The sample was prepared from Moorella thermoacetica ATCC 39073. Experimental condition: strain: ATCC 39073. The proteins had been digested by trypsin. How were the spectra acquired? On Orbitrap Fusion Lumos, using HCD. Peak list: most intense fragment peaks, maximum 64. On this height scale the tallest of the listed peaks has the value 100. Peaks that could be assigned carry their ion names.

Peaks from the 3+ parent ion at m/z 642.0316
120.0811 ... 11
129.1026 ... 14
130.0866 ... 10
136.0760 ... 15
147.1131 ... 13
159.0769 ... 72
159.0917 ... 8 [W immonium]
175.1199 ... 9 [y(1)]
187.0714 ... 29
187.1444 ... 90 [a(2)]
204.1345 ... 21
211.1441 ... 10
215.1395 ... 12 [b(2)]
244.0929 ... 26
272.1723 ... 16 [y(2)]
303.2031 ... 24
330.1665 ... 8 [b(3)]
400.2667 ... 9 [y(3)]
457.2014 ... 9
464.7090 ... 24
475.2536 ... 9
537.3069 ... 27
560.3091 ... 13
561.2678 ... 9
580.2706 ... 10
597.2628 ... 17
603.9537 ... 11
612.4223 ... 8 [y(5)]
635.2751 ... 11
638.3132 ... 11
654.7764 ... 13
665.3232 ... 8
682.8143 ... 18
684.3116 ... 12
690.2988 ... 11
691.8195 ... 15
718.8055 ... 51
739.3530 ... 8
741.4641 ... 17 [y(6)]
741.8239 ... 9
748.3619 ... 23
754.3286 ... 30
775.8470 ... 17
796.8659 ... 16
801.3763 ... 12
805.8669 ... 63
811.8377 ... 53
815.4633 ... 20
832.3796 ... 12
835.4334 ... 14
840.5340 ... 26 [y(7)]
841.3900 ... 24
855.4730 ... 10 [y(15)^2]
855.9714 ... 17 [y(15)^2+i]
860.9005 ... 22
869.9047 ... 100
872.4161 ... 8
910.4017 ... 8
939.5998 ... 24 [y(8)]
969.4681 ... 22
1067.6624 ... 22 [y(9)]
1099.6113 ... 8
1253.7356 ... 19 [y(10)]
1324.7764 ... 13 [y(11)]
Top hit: TIDAAQAWQVVEVLKPR (high)
PTMs: none
Intensity explained: 24%
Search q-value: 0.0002
Protein: Zn-dependent hydrolases of the beta-lactamase fold protein (Moth_0731, Q2RKJ0)
Protein positions: 146-162
Measured neutral mass: 1923.073 Da
Termini: one end was not made by the enzyme